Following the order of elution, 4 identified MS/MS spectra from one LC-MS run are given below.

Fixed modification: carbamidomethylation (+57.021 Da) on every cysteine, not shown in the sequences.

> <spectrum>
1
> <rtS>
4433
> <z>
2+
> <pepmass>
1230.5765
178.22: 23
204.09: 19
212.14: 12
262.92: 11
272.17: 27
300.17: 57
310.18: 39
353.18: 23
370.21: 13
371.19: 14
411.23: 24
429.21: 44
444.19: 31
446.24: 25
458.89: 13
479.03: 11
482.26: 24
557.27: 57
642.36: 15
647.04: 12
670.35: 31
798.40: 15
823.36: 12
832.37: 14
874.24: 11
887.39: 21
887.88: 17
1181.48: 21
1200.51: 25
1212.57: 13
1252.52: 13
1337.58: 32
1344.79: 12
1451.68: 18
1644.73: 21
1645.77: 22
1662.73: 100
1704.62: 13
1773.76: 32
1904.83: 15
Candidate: IWEQIQPDLHTNDECVATYK, probability 0.99
Order not shown by the fragments: I1-W2, P7-L9, T11-V16, Y19-K20
Matched peaks: a(2) = 272.17, b(2) = 300.17, y(2) = 310.18, EQI-H2O internal = 353.18, QIQ internal = 370.21, EQI internal = 371.19, y(3) = 411.23, b(3) = 429.21, WEQ internal = 444.19, y(4) = 482.26, b(4) = 557.27, a(5) = 642.36, b(5) = 670.35, y(14)-NH3++ = 823.36, y(15)-NH3++ = 887.39, y(10) = 1200.51, y(11) = 1337.58, y(14)-H2O = 1644.73, y(14) = 1662.73, y(15)-NH3 = 1773.76

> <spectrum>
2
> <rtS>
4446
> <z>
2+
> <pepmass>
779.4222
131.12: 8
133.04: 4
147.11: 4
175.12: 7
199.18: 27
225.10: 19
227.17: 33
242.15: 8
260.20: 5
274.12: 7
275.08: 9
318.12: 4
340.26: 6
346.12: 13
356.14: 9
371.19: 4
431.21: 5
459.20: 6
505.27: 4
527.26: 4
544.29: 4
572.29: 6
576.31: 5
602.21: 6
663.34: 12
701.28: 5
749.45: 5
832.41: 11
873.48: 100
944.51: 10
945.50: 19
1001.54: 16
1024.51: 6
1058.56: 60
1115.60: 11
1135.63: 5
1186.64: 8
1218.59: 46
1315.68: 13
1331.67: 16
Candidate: LLLCGGAPLSATTQR, probability 0.99
Order not shown by the fragments: P8-L9, T12-Q14
Matched peaks: C(cam) immonium = 133.04, y(1) = 175.12, a(2) = 199.18, b(2) = 227.17, LC internal = 274.12, CGG internal = 275.08, b(3) = 340.26, CGGA internal = 346.12, y(4) = 505.27, y(5) = 576.31, y(6) = 663.34, y(8) = 873.48, y(9) = 944.51, y(10) = 1001.54, y(11) = 1058.56, y(12) = 1218.59, y(13) = 1331.67
Looks chimeric with: SHMMDVQGSTQDSAIKDFVLK, charge 3, m/z 779.71; its peaks: y(1) = 147.11, b(2) = 225.10, y(2) = 260.20, b(3) = 356.14, b(5) = 602.21, b(6) = 701.28, y(6) = 749.45, y(10) = 1135.63

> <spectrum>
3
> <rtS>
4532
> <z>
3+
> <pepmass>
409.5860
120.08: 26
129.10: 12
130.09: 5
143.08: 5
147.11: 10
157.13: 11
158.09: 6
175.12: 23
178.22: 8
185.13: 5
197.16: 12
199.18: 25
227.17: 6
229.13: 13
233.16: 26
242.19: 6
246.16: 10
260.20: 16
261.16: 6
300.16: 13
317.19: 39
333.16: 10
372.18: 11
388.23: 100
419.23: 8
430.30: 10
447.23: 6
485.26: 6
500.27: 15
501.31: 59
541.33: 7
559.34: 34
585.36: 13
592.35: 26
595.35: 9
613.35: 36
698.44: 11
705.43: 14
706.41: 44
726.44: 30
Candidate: KLEELLLAAAR, probability 0.99
Order not shown by the fragments: K1-L2
Matched peaks: AA internal = 143.08, LA-CO internal = 157.13, y(1)-NH3 = 158.09, y(1) = 175.12, LA internal = 185.13, LL-CO internal = 199.18, LL internal = 227.17, y(2)-NH3 = 229.13, b(2) = 242.19, y(2) = 246.16, y(3) = 317.19, LEE internal = 372.18, y(4) = 388.23, LEEL internal = 485.26, b(4) = 500.27, y(5) = 501.31, a(5) = 585.36, b(5)-H2O = 595.35, b(5) = 613.35, a(6) = 698.44, b(6) = 726.44

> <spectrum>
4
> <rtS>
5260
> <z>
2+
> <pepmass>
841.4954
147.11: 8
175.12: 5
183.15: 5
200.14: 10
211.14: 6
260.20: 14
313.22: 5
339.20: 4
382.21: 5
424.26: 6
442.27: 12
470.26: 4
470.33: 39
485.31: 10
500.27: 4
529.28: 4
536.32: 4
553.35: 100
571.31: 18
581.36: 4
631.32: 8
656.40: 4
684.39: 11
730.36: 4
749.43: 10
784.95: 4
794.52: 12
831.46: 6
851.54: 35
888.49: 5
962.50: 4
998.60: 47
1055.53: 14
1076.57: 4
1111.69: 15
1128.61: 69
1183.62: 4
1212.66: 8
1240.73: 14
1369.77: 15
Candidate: IAKEEIFGPVQPILK, probability 0.99
Order not shown by the fragments: P9-Q11, P12-I13
Matched peaks: y(1) = 147.11, PI-CO internal = 183.15, AK internal = 200.14, PI internal = 211.14, y(2) = 260.20, b(3) = 313.22, QPI internal = 339.20, GPVQ internal = 382.21, b(4)-H2O = 424.26, b(4) = 442.27, y(4) = 470.33, KEEI internal = 500.27, b(5) = 571.31, y(5)-NH3 = 581.36, b(6) = 684.39, y(13)++ = 749.43, y(14)++ = 784.95, y(7) = 794.52, b(7) = 831.46, y(8) = 851.54, b(8) = 888.49, y(9) = 998.60, y(10) = 1111.69, b(11) = 1212.66, y(11) = 1240.73, y(12) = 1369.77

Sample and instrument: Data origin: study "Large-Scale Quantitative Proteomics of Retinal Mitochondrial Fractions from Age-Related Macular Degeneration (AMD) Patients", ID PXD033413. Source organism: Homo sapiens. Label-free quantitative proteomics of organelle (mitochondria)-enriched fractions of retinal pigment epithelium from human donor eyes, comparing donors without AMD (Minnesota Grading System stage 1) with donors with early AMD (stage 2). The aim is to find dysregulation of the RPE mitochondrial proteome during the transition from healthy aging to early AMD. Sample details: material: retinal pigment epithelium, organelle-enriched fraction; clinical group: no AMD (Minnesota Grading System stage 1). Proteolysis: trypsin. The instrument in this experiment was Orbitrap Fusion Lumos.